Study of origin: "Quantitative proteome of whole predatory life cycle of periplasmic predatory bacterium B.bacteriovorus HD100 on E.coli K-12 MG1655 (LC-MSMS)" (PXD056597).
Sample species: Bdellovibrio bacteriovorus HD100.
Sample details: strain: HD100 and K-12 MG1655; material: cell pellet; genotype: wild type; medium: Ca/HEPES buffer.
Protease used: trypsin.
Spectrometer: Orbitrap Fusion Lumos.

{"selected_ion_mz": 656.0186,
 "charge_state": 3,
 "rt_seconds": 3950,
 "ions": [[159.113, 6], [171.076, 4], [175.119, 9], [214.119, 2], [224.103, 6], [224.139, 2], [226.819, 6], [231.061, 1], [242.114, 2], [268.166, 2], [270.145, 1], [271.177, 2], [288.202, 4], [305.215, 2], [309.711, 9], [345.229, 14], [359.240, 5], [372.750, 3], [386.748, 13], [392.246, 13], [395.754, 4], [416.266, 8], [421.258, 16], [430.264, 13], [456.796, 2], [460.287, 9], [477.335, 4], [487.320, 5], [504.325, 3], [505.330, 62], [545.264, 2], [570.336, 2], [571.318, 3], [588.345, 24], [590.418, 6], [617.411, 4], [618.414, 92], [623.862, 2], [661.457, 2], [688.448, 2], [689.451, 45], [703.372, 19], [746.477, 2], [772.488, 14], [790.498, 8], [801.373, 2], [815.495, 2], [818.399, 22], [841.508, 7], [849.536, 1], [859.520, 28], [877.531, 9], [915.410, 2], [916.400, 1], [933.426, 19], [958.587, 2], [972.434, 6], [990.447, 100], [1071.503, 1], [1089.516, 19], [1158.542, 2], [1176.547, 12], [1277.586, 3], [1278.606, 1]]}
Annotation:
- y1, 175.119
- y2, 288.202
- y3, 359.240
- y4, 460.287
- y5, 588.345
- y6, 703.372
- y7, 818.399
- y8, 933.426
- y9, 990.447
- y10, 1089.516
- y10++, 545.264
- y11, 1176.547
- y12, 1277.586
- b1, 392.246
- b2, 505.330
- b3, 618.414
- b4, 689.451
- b5, 790.498
- b6, 877.531
- y2-NH3, 271.177
- y5-H2O, 570.336
- y5-NH3, 571.318
- y7-NH3, 801.373
- y8-H2O, 915.410
- y8-NH3, 916.400
- y9-H2O, 972.434
- y10-H2O, 1071.503
- y11-H2O, 1158.542
- b2-H2O, 487.320
- b5-H2O, 772.488
- b6-H2O, 859.520
- b7-H2O, 958.587
- a2, 477.335
- a3, 590.418
- a4, 661.457
- a6, 849.536
- int DD, 231.061
- intact tag, 305.215
Peptide call: (tmtpro)-SLLATSVGDDDQTALR
Reliability: 99%
Modifications: a TMTpro tag on the N-terminus
Calculated mass: 1965.0339 Da
Precursor mass error: +0.0 ppm
Explained intensity: 81%
Backbone bonds with an ion: 15 of 15
Protein match: Putative serine/threonine protein phosphatase (Bd2641, Q6MJX5)
Location: 522-537
Taxon: Bdellovibrio bacteriovorus
Order taken from the database: none